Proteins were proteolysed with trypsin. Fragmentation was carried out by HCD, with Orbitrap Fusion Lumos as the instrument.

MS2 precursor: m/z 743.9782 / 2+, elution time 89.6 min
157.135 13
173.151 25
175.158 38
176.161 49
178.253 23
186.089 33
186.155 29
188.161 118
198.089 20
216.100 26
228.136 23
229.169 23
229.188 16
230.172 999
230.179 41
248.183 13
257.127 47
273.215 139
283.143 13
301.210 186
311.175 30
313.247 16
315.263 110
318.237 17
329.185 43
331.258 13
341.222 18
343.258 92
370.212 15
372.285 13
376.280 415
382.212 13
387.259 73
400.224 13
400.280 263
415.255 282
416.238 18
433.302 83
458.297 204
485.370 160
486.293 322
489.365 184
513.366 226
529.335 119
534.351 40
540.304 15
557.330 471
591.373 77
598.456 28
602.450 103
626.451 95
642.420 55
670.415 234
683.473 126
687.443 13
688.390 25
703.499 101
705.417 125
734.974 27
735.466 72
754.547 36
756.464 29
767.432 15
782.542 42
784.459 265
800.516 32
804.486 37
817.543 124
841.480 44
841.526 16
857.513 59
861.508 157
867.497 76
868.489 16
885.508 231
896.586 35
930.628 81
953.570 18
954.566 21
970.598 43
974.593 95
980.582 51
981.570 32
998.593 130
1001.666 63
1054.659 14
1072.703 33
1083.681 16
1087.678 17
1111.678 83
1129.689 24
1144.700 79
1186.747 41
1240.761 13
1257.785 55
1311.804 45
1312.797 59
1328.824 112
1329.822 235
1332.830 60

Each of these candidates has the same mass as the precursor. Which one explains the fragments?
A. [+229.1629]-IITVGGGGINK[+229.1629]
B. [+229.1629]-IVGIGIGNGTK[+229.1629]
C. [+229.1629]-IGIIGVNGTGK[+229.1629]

Selected: C, [+229.1629]-IGIIGVNGTGK[+229.1629]. Totals of matched b and y ions: 4 for A, 7 for B and 19 for C.

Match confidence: high, 99%
Peak annotations: GTG-H2O internal at 198.09, GTG internal at 216.10, intact tag at 230.17, a1 at 315.26, GIIG internal at 341.22, b1 at 343.26, a2 at 372.29, y1 at 376.28, b2 at 400.28, y2 at 433.30, a3 at 485.37, b3 at 513.37, y3 at 534.35, y4 at 591.37, a4 at 598.46, b4 at 626.45, b5 at 683.47, y5-NH3 at 688.39, y5 at 705.42, p-H2O 2+ at 734.97, p-NH3 2+ at 735.47, a6 at 754.55, b6 at 782.54, y6 at 804.49, y7 at 861.51, b7 at 896.59, y8 at 974.59, b9 at 1054.66, a10 at 1083.68, y9 at 1087.68, b10 at 1111.68, y10 at 1144.70
Looks chimeric with: [+229.1629]-ANAALNTLIK[+229.1629], 2+, precursor 743.97. Ions: b2 at 415.26, b3 at 486.29, y2 at 489.37, b4 at 557.33, y3 at 602.45, b5 at 670.42, y4 at 703.50, b6 at 784.46, y5 at 817.54, b7 at 885.51, y6 at 930.63, b8 at 998.59, y7 at 1001.67, y8 at 1072.70, y9 at 1186.75